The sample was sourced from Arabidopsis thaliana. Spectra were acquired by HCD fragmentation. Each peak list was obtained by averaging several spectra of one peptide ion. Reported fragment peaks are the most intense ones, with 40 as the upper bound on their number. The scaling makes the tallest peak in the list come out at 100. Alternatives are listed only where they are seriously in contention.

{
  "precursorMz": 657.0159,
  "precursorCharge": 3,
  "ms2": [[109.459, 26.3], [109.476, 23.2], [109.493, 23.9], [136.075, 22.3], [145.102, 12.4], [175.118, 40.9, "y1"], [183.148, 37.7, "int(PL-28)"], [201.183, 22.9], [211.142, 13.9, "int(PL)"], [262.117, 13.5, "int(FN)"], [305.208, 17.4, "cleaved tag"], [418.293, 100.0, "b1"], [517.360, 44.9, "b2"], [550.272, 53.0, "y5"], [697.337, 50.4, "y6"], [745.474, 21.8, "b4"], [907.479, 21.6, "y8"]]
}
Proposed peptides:
  (itraq8)-IVLDSDDPLFGGFNR (99%)
Calculated monoisotopic mass: 1968.0259 Da; Intensity explained: 76%; Protein: 1,4-alpha-glucan-branching enzyme 2-2, chloroplastic/amyloplastic (SBE2.2, Q9LZS3); Residues: 752-766